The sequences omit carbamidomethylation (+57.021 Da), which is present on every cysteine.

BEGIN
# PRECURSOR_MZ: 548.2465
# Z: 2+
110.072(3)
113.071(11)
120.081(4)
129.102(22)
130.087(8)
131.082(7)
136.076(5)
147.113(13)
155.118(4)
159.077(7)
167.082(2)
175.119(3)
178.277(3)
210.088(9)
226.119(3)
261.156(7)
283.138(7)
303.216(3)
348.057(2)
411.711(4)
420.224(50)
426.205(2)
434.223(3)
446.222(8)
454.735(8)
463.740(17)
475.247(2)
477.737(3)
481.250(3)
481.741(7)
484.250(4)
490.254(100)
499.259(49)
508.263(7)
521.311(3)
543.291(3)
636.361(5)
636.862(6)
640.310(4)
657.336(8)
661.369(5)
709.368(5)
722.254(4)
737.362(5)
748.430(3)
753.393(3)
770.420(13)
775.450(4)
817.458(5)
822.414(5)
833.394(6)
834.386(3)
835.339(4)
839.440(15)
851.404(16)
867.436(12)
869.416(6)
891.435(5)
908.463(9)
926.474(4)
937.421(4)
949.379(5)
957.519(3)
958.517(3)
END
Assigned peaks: none
Best candidate: unknown

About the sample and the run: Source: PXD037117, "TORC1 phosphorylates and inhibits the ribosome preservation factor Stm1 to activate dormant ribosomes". Species in the dataset: Saccharomyces cerevisiae and Homo sapiens. Cells lysed in guanidine HCl, reduced, alkylated with chloroacetamide, trypsin digested, C18 desalted, Fe(III)-IMAC phosphopeptide enrichment; EASY-nLC 1200 C18 nanoLC, Orbitrap Fusion Lumos DDA with HCD and Orbitrap MS2. Sample conditions: extract: phosphopeptides (Fe(III)-IMAC enrichment). MS/MS acquired on Orbitrap Fusion Lumos.